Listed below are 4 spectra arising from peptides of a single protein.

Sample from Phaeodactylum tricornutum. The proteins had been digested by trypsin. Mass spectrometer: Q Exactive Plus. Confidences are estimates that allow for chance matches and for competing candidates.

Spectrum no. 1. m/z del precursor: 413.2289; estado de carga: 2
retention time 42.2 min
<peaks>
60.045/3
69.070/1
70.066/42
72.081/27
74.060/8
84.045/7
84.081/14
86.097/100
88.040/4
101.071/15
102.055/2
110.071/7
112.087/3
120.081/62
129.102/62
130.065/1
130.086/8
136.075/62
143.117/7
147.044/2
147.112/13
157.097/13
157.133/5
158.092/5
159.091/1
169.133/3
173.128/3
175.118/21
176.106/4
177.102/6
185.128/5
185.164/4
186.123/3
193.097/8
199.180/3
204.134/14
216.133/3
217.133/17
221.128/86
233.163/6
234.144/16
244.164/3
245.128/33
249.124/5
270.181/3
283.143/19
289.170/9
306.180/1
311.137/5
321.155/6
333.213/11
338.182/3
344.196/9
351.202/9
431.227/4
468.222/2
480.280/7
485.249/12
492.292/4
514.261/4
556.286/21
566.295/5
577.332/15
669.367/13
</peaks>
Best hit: TFPFVSK
Match probability: 99%
Assignments:
147.11,y_1
234.14,y_2
333.21,y_3
480.28,y_4
577.33,y_5
289.17,y_5++
249.12,b_2
129.10,y_1-H2O
130.09,y_1-NH3
216.13,y_2-H2O
74.06,a_1
221.13,a_2
344.20,PFV internal
431.23,PFVS internal
60.05,imm. S
70.07,imm. P
72.08,imm. V
84.08,imm. K-NH3
120.08,imm. F

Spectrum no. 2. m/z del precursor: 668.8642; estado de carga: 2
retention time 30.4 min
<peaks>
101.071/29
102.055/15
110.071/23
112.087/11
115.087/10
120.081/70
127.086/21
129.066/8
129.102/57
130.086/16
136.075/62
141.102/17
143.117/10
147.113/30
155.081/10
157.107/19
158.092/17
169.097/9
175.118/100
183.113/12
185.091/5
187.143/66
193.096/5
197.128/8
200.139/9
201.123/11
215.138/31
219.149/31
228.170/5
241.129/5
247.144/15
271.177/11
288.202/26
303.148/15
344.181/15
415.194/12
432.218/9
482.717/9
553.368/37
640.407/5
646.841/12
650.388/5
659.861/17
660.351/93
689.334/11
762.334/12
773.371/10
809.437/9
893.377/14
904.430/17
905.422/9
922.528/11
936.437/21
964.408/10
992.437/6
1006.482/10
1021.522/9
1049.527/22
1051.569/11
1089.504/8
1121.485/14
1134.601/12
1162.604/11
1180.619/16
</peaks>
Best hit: REEITSGYIIR
Match probability: 99%
Assignments:
175.12,y_1
288.20,y_2
809.44,y_7
922.53,y_8
1051.57,y_9
1180.62,y_10
415.19,b_3
773.37,b_7
936.44,b_8
1049.53,b_9
1162.60,b_10
157.11,y_1-H2O
158.09,y_1-NH3
271.18,y_2-NH3
1021.52,a_9
659.86,precursor-H2O++
660.35,precursor-NH3++
102.06,imm. E
112.09,imm. R-NH3
136.08,imm. Y
Another precursor seems to contribute: TIEVMNTDAEGR, charge 2, m/z 668.31; its peaks: b_2 215.14, b_3 344.18, y_4 432.22, y_7 762.33, y_8 893.38, y_9 992.44, y_10 1121.49

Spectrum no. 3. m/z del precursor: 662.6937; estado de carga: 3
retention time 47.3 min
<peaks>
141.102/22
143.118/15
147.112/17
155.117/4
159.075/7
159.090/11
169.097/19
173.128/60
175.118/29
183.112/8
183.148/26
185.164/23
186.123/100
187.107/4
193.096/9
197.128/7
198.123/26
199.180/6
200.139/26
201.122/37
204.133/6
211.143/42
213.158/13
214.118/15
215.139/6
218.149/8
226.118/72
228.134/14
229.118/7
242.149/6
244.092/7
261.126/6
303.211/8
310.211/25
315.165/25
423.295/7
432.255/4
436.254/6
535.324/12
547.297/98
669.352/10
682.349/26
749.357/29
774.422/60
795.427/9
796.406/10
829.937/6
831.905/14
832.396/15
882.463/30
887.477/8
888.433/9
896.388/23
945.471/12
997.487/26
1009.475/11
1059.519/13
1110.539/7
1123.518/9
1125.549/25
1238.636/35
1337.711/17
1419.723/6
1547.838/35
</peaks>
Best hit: NVPQPLVLQDSLSYERK
Match probability: 99%
Assignments:
147.11,y_1
303.21,y_2
432.26,y_3
682.35,y_5
795.43,y_6
882.46,y_7
997.49,y_8
1125.55,y_9
1238.64,y_10
1337.71,y_11
669.35,y_11++
1547.84,y_13
774.42,y_13++
214.12,b_2
829.94,y_14-NH3++
186.12,a_2
310.21,PLV internal
423.30,PLVL internal
436.25,PQPL internal
535.32,PQPLV internal

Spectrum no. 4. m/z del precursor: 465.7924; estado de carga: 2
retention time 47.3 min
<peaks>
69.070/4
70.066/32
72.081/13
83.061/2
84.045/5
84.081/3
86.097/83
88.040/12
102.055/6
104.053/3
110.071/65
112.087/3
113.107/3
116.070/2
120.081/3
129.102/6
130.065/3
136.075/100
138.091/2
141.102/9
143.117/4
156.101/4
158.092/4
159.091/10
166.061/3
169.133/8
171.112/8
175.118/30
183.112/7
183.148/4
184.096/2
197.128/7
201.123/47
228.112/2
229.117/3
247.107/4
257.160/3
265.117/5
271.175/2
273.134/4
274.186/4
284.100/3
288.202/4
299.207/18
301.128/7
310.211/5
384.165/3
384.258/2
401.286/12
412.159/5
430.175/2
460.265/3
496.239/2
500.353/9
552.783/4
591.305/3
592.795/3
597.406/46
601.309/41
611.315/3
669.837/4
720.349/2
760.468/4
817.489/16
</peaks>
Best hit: IGYPVLIR
Match probability: 99%
Assignments:
175.12,y_1
288.20,y_2
401.29,y_3
500.35,y_4
597.41,y_5
299.21,y_5++
760.47,y_6
817.49,y_7
171.11,b_2
158.09,y_1-NH3
271.18,y_2-NH3
384.26,y_3-NH3
143.12,a_2
169.13,PV-CO internal
197.13,PV internal
310.21,PVL internal
70.07,imm. P
72.08,imm. V
86.10,imm. L/I
112.09,imm. R-NH3
136.08,imm. Y

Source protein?
Carbamoyl-phosphate synthase (glutamine-hydrolyzing) (PTTT1_LOCUS19455, A0A8J9TBH4).

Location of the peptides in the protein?
NVPQPLVLQDSLSYERK (228-244), IGYPVLIR (408-415), TFPFVSK (1146-1152), REEITSGYIIR (1326-1336).

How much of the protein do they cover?
3% of the sequence (43 out of 1374 residues).